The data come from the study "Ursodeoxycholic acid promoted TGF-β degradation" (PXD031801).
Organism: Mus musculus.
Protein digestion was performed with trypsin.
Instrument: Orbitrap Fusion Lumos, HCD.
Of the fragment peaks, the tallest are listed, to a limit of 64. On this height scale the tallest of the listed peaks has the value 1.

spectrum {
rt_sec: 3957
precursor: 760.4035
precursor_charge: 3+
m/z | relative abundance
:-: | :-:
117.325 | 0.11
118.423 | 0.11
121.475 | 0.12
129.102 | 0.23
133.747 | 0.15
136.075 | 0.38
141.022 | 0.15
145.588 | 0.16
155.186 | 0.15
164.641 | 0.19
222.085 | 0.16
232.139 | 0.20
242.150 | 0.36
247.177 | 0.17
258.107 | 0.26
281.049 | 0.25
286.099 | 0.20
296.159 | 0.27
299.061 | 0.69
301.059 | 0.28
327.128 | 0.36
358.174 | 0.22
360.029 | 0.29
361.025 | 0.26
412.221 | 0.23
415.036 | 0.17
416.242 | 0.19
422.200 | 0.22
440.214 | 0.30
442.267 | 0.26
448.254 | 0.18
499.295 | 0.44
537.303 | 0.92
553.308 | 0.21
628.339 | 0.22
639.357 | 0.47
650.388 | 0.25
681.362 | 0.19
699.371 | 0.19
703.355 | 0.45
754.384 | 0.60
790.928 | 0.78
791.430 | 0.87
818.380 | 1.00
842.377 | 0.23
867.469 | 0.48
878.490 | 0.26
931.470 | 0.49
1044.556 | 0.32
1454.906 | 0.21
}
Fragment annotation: 232.139 -> y2 +GR; 499.295 -> y5 +GPL; 703.355 -> y7 +GM[+15.9949]; 818.380 -> y8 +N[+0.9840]; 931.470 -> y9 +L; 1044.556 -> y10 +L; 790.928 -> y15²⁺; 258.107 -> b2 +EQ; 699.371 -> b6; 639.357 -> y7-CH4SO; 754.384 -> y8-CH4SO; 867.469 -> y9-CH4SO; 327.128 -> b3-H2O; 440.214 -> b4-H2O; 553.308 -> b5-H2O; 681.362 -> b6-H2O; 296.159 -> internal PPT; 442.267 -> internal QSLL; 537.303 -> internal PPTLQ; 650.388 -> internal PPTLQL; 791.430 -> y15²⁺ iso1
Best match: EQSLLQPPTLQLLN[+0.9840]GM[+15.9949]GPLGR
Confidence in the match: good
Other candidates: none close
Mods: deamidation on N14 and oxidation on M16
Elemental formula: C99H167N27O32S
Theoretical neutral mass: 2278.1991 Da
Intensity explained: 59%
Protein match: Serine/threonine-protein kinase SIK3 (Sik3, Q6P4S6)
Position in protein: 528-548
Species: Mus musculus
Order taken from the database: E1-Q2, S3-Q6, P7-Q11, G15-M16, G17-L19, G20-R21